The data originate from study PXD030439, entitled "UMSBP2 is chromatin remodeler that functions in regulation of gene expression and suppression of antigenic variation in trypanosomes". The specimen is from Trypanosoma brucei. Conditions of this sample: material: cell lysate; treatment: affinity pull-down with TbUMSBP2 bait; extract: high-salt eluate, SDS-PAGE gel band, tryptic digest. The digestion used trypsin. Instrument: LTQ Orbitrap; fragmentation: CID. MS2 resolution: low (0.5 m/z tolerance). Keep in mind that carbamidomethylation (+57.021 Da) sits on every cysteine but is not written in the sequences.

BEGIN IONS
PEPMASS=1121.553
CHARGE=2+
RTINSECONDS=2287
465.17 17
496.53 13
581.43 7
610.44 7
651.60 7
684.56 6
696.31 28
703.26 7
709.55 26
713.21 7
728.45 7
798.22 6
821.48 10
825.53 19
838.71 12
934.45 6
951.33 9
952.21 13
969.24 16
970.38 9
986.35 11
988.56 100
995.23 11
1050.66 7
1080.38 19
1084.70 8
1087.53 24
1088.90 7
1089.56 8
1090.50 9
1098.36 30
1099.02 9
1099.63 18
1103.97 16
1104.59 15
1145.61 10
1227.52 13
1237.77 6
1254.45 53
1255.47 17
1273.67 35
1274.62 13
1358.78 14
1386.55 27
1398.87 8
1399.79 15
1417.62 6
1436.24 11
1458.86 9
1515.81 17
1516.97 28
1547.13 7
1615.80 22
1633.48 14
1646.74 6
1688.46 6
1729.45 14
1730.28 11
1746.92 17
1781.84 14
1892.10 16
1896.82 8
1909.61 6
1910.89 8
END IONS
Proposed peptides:
1) AAQTAGGAVELEGVYESIYN[Deamidated]AK [0.85]
2) other [0.15]
Mods: deamidation on N20
Theoretical neutral mass: 2241.0801 Da
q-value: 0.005
Neutral mass: 2241.091 Da
Order taken from the database: T4-V9, S17-I18, Y19-K22
Labelled peaks: y_6+ (696.31); y_7+ (825.53); y_8+ (988.56); y_9+ (1087.53); y_11+ (1273.67); y_12+ (1386.55); y_13+ (1515.81); y_19++ (986.35); y_20++ (1050.66); b_11+ (969.24); b_12+ (1098.36); b_14+ (1254.45); b_15+ (1417.62); b_18+ (1746.92); y_17-H2O+ (1781.84); b_8-H2O+ (610.44); b_11-H2O+ (951.33); b_12-H2O+ (1080.38); b_14-NH3+ (1237.77); b_15-H2O+ (1399.79); b_17-H2O+ (1615.80); b_11+ isotope (970.38); b_14+ isotope (1255.47); y_11+ isotope (1274.62)